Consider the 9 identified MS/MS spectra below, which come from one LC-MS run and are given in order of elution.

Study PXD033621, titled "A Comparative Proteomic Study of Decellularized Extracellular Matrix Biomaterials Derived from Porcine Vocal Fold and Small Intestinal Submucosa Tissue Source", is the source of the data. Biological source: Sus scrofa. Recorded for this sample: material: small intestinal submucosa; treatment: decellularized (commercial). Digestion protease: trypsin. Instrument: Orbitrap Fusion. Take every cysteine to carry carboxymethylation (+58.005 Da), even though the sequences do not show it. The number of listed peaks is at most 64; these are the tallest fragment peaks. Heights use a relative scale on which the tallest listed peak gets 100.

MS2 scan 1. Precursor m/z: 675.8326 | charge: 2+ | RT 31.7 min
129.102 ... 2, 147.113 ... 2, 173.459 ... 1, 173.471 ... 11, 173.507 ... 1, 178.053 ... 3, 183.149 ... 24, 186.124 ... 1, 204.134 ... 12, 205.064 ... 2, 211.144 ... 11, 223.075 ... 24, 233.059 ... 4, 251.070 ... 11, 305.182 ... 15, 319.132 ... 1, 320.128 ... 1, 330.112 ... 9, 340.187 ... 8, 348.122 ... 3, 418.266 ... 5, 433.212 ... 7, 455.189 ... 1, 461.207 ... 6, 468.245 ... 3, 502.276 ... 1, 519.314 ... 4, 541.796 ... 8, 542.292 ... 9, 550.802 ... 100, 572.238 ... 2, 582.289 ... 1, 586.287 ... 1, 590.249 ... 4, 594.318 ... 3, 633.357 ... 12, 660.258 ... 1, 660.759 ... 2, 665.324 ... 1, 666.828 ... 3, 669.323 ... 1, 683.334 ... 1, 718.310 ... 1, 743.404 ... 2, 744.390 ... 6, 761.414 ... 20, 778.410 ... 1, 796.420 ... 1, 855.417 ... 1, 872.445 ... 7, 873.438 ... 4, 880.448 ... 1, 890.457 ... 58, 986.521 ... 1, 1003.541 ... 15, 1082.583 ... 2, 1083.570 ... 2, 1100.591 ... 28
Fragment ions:
- y1-H2O, 129.10
- y1, 147.11
- a3, 320.13
- b3-H2O, 330.11
- b3, 348.12
- a4, 433.21
- b4, 461.21
- y9++, 502.28
- b5-H2O, 572.24
- b5, 590.25
- parent-H2O++, 666.83
- y7-H2O, 743.40
- y7-NH3, 744.39
- y7, 761.41
- y8-H2O, 872.45
- y8-NH3, 873.44
- y8, 890.46
- y9-NH3, 986.52
- y9, 1003.54
Top candidate: MSELEATSVQQK, probability 90%

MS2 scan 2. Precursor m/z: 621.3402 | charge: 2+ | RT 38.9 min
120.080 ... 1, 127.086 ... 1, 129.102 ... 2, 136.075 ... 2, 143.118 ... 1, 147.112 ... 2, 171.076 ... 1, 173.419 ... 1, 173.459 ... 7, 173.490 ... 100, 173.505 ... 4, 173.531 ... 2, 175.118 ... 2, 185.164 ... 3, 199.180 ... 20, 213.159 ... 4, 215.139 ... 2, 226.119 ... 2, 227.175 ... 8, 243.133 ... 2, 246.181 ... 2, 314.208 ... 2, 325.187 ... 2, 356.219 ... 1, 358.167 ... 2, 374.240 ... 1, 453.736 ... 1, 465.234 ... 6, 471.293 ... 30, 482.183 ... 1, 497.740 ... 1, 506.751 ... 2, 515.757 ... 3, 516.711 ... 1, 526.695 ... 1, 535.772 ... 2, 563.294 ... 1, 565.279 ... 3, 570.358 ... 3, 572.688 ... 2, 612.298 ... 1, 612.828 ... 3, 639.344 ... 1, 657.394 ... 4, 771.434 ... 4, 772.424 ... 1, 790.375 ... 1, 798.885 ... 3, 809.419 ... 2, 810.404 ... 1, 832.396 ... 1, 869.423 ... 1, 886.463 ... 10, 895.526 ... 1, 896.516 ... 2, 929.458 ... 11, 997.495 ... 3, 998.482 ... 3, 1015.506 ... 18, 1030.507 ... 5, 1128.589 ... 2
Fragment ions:
- y1-H2O, 129.10
- y1, 147.11
- a2, 199.18
- b2, 227.18
- y2, 246.18
- int(VPQ), 325.19
- b3, 356.22
- y3, 374.24
- y4, 471.29
- y5, 570.36
- parent-NH3++, 612.83
- y6, 657.39
- y7, 771.43
- y8, 886.46
- y9-H2O, 997.50
- y9-NH3, 998.48
- y9, 1015.51
- y10, 1128.59
Top candidate: ILEDNSVPQVK, probability 99%

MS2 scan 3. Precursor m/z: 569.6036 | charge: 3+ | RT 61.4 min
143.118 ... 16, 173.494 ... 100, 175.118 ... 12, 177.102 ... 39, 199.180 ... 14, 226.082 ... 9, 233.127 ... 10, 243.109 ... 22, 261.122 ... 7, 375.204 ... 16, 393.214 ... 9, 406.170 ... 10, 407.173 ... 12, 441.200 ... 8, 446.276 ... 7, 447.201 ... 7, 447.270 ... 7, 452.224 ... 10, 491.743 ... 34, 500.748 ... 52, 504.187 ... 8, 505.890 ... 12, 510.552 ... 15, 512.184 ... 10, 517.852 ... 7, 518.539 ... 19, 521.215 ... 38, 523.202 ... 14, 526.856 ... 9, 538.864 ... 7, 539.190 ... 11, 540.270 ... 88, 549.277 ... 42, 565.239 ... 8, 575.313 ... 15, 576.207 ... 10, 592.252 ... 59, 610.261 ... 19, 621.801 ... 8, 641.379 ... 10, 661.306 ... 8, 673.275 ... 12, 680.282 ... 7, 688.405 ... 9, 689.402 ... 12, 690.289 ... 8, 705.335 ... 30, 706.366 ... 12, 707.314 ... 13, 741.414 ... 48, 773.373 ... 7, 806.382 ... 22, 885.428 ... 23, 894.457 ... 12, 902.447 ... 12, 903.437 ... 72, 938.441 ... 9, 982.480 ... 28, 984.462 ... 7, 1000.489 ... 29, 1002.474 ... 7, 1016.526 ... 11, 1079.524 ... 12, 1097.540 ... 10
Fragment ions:
- y1, 175.12
- a2, 177.10
- int(YP-CO), 233.13
- int(NQ), 243.11
- int(YP), 261.12
- int(PPPT), 393.21
- int(NQY), 406.17
- y3, 407.17
- b4, 447.20
- y8++, 452.22
- y9-H2O++, 491.74
- y9++, 500.75
- y4-NH3, 504.19
- y4, 521.22
- y10-H2O++, 540.27
- y10++, 549.28
- y5, 592.25
- b5, 610.26
- y11-H2O++, 621.80
- b6-NH3, 690.29
- y6, 705.34
- b6, 707.31
- y7, 806.38
- y8-H2O, 885.43
- y8, 903.44
- y9-H2O, 982.48
- b9-H2O, 984.46
- y9, 1000.49
- b9, 1002.47
- y10-H2O, 1079.52
- y10, 1097.54
Top candidate: GFNQYPPPTLANACR, probability 99%

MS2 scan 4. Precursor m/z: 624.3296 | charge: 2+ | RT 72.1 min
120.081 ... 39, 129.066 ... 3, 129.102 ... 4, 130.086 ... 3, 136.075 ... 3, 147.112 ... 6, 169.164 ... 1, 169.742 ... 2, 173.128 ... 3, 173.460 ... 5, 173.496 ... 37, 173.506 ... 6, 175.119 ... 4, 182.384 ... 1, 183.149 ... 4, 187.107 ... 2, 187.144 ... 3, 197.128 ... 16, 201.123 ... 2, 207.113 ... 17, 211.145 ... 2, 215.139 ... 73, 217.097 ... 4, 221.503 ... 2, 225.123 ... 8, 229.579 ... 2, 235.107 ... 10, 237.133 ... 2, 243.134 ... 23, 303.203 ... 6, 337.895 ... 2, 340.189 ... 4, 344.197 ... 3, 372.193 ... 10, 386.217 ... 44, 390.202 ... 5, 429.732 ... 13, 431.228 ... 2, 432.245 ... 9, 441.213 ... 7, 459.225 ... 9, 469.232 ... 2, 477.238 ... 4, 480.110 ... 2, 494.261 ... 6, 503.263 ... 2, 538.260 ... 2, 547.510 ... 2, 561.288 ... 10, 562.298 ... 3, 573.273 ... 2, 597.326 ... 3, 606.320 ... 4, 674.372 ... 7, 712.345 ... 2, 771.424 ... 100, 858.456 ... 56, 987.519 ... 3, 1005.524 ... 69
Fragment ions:
- Imm-F, 120.08
- y1-H2O, 129.10
- y1-NH3, 130.09
- y1, 147.11
- int(PL-CO), 183.15
- int(FS-CO), 207.11
- int(PL), 211.15
- a2, 215.14
- int(FS-H2O), 217.10
- b2-H2O, 225.12
- int(FS), 235.11
- b2, 243.13
- y3, 303.20
- int(PLE), 340.19
- b3-H2O, 372.19
- y7++, 386.22
- b3, 390.20
- y8++, 429.73
- y4, 432.25
- b4-H2O, 459.23
- int(PLEE), 469.23
- b4, 477.24
- y9-H2O++, 494.26
- y9++, 503.26
- y5, 561.29
- y6, 674.37
- y7, 771.42
- y8, 858.46
- y9-H2O, 987.52
- y9, 1005.52
Top candidate: EIFSPLEEGVK, probability 99%

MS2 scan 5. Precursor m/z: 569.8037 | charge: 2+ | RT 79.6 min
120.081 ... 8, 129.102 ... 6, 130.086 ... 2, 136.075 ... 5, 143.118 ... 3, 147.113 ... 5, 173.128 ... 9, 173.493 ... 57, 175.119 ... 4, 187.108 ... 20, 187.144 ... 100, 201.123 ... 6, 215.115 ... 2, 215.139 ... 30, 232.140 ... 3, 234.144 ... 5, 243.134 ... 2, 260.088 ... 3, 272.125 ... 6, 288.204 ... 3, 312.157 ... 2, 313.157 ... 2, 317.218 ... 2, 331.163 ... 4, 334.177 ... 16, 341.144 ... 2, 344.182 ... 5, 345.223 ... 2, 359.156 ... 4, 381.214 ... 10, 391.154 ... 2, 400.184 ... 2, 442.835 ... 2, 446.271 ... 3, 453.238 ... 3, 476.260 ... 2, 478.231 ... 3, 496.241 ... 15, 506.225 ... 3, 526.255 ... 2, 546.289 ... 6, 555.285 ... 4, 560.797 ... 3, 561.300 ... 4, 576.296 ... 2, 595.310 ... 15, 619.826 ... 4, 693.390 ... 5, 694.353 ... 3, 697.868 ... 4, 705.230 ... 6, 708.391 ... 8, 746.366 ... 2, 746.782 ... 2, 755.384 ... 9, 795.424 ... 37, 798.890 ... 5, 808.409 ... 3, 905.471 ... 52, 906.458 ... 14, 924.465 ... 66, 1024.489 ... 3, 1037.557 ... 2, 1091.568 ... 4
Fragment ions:
- Imm-F, 120.08
- y1-H2O, 129.10
- y1-NH3, 130.09
- y1, 147.11
- int(SL-CO), 173.13
- a2, 187.14
- int(SL), 201.12
- b2, 215.14
- y2, 234.14
- int(LE), 243.13
- b3, 344.18
- y3, 381.21
- y4-H2O, 478.23
- y4, 496.24
- parent-H2O++, 560.80
- parent-H2O++ isotope, 561.30
- y5, 595.31
- y6, 708.39
- y7, 795.42
- b8, 905.47
- y8-H2O, 906.46
- y8, 924.47
- y9, 1037.56
Top candidate: TLESLVDFSK, probability 99%

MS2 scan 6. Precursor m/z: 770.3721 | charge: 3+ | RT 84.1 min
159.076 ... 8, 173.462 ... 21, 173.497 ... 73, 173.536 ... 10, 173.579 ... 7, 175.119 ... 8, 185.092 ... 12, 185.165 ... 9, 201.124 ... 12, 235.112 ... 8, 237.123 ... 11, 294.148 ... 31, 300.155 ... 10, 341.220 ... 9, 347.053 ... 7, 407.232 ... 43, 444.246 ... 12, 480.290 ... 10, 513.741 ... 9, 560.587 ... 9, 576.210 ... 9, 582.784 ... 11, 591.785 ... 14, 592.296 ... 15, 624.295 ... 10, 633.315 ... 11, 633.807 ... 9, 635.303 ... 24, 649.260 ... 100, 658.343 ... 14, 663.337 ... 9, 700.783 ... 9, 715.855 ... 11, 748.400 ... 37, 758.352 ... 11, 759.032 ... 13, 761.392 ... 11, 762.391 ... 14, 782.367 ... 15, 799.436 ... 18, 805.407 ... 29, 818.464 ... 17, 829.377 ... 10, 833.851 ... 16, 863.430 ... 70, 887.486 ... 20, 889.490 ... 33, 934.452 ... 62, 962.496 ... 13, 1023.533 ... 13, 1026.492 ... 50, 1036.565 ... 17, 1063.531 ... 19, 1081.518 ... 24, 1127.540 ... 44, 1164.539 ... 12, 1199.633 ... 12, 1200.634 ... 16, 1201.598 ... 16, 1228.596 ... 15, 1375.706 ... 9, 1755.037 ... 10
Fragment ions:
- a2, 159.08
- y2, 294.15
- b3, 300.16
- int(QVL), 341.22
- y3, 407.23
- b10-H2O++, 582.78
- b10++, 591.79
- b6, 658.34
- y6, 748.40
- y7-CH4SO, 799.44
- b7, 805.41
- b14-H2O++, 829.38
- y7, 863.43
- b8, 934.45
- y8-CH4SO, 962.50
- y8, 1026.49
- b9, 1081.52
- y9, 1127.54
- y10, 1228.60
Top candidate: DAIKTEFEFTTYDNQVLM[Oxidation]K, probability 99%

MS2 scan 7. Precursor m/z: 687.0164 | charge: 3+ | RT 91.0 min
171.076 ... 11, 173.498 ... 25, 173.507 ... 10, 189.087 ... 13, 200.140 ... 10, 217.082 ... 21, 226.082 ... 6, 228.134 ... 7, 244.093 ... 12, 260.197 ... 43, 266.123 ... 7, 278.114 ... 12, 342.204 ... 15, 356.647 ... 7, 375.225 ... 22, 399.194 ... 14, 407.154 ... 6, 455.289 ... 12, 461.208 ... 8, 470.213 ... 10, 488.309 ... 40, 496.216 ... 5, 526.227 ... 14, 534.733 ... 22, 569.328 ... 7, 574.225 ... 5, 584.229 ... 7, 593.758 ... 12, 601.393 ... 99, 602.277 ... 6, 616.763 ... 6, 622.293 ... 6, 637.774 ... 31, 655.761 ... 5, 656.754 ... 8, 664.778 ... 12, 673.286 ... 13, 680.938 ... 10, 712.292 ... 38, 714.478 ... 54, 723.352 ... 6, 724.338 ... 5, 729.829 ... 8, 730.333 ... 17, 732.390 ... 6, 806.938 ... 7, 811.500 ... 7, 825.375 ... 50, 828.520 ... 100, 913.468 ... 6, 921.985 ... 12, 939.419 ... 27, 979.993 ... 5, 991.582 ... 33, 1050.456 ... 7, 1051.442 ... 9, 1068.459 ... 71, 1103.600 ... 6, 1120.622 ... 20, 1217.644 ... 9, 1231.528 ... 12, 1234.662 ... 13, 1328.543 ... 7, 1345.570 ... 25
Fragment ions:
- a2, 189.09
- int(IN-CO), 200.14
- b2, 217.08
- int(NE-H2O), 226.08
- int(IN), 228.13
- int(NE), 244.09
- y2, 260.20
- int(HQ), 266.12
- int(YN), 278.11
- int(LLD), 342.20
- b6++, 356.65
- y3, 375.23
- int(NEY), 407.15
- int(ILLD), 455.29
- b8-H2O++, 461.21
- b8++, 470.21
- y4, 488.31
- int(TEHQ), 496.22
- b9++, 534.73
- b5, 584.23
- y5, 601.39
- b11-NH3++, 664.78
- b11++, 673.29
- b6, 712.29
- y6, 714.48
- b12++, 729.83
- y13++, 806.94
- y7-NH3, 811.50
- b7, 825.38
- y7, 828.52
- y15-NH3++, 913.47
- y15++, 921.99
- b8, 939.42
- y8, 991.58
- b9-H2O, 1050.46
- b9-NH3, 1051.44
- b9, 1068.46
- y9-NH3, 1103.60
- y9, 1120.62
- y10-NH3, 1217.64
- b10, 1231.53
- y10, 1234.66
- b11-NH3, 1328.54
- b11, 1345.57
Top candidate: TDTEHQINEYNILLDIK, probability 99%

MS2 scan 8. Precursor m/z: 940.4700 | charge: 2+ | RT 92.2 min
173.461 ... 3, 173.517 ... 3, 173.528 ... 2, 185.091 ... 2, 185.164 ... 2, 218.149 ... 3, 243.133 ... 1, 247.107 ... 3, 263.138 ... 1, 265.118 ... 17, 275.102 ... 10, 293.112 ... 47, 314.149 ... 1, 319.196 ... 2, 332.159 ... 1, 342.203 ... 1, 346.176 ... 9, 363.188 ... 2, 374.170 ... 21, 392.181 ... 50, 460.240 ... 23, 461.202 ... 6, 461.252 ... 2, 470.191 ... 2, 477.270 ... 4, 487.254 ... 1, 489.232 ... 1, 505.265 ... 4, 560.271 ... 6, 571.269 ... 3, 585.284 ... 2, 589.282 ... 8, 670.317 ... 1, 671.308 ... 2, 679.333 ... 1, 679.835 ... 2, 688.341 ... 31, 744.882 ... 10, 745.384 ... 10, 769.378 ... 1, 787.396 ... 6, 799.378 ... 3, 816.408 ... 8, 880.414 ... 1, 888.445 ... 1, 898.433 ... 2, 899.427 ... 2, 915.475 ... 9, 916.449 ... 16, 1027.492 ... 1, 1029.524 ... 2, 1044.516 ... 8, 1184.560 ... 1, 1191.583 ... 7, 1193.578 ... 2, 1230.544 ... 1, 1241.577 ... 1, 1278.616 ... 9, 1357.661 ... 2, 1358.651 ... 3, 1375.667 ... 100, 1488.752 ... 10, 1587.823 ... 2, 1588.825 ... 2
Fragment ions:
- int(PS), 185.09
- int(YV), 263.14
- a2, 265.12
- b2-H2O, 275.10
- b2, 293.11
- int(PSF-H2O), 314.15
- int(PSF), 332.16
- y3, 363.19
- b3-H2O, 374.17
- b3, 392.18
- y4, 460.24
- int(PSFE), 461.20
- a4, 477.27
- b4-H2O, 487.25
- b4, 505.27
- int(PSFEV), 560.27
- y5-H2O, 571.27
- y5, 589.28
- y12-H2O++, 679.33
- y12-H2O++ isotope, 679.84
- y13++, 744.88
- y13++ isotope, 745.38
- y7-NH3, 799.38
- y7, 816.41
- y8, 915.48
- y9-NH3, 1027.49
- y9, 1044.52
- y10, 1191.58
- y11, 1278.62
- y12-H2O, 1357.66
- y12-NH3, 1358.65
- y12, 1375.67
- y13, 1488.75
- y14, 1587.82
- y14 isotope, 1588.83
Top candidate: EYVLPSFEVQVEPSEK, probability 99%

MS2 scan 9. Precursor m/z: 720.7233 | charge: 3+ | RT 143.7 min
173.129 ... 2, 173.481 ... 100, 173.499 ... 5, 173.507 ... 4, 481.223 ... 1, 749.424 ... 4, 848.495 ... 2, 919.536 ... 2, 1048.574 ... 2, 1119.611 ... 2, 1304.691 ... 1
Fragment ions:
- a2, 173.13
- y6, 749.42
- y7, 848.50
- y8, 919.54
- y9, 1048.57
- y10, 1119.61
- y12, 1304.69
Top candidate: SIIAETIQGQAEAVFQDIVK, probability 90%